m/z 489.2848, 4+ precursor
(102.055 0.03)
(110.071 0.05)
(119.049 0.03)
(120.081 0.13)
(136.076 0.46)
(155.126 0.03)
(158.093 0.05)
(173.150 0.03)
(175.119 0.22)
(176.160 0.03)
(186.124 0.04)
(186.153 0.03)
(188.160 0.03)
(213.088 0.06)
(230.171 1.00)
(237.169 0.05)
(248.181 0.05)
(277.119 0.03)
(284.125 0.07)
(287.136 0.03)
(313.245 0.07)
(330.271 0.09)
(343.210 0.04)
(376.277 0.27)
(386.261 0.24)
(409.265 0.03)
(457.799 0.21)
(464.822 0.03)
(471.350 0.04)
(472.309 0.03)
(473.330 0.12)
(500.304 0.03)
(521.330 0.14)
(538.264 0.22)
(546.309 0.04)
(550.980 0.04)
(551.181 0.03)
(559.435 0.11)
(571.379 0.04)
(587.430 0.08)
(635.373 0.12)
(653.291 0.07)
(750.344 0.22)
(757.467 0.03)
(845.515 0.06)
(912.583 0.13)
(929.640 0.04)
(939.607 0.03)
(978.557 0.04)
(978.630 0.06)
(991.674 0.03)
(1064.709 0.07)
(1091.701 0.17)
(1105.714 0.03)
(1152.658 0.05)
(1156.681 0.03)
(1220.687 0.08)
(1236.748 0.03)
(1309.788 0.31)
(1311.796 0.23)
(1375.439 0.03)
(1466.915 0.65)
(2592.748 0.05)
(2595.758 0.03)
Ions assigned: y1+ +R = 175.119, y4+ +AYE = 538.264, y5+ +D = 653.291, y6+ +P = 750.344, y8+ +K[TMT6plex]L = 1220.687, b2+ +YK[TMT6plex] = 521.330, b3+ +N = 635.373, b5+ +VK[TMT6plex] = 1091.701, y1-NH3+ = 158.093, y2-NH3+ = 287.136, int. PDA = 284.125, int. K[TMT6plex]NV = 571.379, immonium E = 102.055, immonium Y = 136.076, intact tag = 230.171
Best match: YK[TMT6plex]NVK[TMT6plex]LPDAYER
Confidence: 99%
Mods: a TMT 6/10/11-plex tag on K2 and a TMT 6/10/11-plex tag on K5
Molecular formula: C84[13C]8H146N20[15N]2O24
Precursor mass error: +0.6 ppm
Explained intensity: 42%
Bond coverage: 8 of 11
Taxon: Homo sapiens
Precursor neutral mass: 1953.110 Da
Order taken from the database: Y1-K2, A9-E11

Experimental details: Species: Homo sapiens. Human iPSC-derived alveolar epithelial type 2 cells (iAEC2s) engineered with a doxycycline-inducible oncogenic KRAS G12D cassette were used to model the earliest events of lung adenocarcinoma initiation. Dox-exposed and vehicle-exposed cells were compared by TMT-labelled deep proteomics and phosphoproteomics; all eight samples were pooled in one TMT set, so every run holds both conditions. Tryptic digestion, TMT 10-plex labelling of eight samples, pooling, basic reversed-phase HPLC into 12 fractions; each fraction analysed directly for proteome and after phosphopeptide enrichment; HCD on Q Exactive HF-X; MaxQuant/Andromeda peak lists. The sample: strain: iPSC line with NKX2-1 GFP and SFTPC tdTomato reporters; material: iPSC-derived alveolar epithelial type 2 cells; genotype: doxycycline-inducible KRAS G12D in AAVS1; extract: whole proteome; tmt mix: doxycycline vs vehicle. Proteolytic enzyme: trypsin. Instrument = Q Exactive HF-X. Multiply charged fragments may be listed at their singly charged m/z, since the data were charge-deconvoluted.